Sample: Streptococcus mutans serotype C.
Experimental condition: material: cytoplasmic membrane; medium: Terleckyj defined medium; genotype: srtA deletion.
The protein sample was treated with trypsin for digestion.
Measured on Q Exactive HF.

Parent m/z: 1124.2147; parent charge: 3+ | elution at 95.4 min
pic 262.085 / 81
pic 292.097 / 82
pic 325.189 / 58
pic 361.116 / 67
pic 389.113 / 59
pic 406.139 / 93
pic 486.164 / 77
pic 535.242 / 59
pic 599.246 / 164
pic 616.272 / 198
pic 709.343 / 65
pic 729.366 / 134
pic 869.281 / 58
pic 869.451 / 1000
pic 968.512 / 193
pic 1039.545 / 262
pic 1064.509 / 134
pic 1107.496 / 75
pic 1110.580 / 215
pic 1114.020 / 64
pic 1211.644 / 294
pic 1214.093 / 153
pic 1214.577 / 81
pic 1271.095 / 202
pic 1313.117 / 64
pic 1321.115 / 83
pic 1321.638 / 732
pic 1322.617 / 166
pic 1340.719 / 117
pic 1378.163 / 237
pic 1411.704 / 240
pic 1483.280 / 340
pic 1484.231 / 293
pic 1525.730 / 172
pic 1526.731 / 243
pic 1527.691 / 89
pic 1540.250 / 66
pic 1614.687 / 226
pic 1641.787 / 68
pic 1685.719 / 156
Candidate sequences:
#1 SGM(+15.99)NPLITNSLVNRTDDN(+0.98)AETAAVPSYSFIR, 85%
#2 SGM(+15.99)NPLITNSLVN(+0.98)RTDDNAETAAVPSYSFIR, 10%
Same sequence; the site is what is uncertain.
PTMs: oxidation on M3 and deamidation on N18; Precursor mass error: +2.2 ppm; Intensity explained: 71%; Bonds covered: 16 of 30; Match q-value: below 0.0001; Residues the ladder does not order: S1-M3, P5-L6, S10-L11, N13-D16, A19-E20, P25-R31
Fragment annotation, taking the likeliest candidate: 869.451 y_7 | 1321.638 y_24^2 | 1211.644 y_11 | 1039.545 y_9 | 1526.731 y_14 | 1411.704 y_13 | 1378.163 y_25^2 | 1110.580 y_10 | 1271.095 y_23^2 | 616.272 b_6 | 968.512 y_8 | 599.246 b_6-NH3 | 1214.093 y_22^2 | 1064.509 y_19^2 | 729.366 b_7 | 406.139 b_4 | 292.097 b_3 | 262.085 int(M(+15.99)N) | 486.164 b_5-NH3 | 1641.787 y_15 | 1540.250 y_28^2 | 1313.117 y_24-NH3^2 | 1114.020 y_20^2 | 389.113 b_4-NH3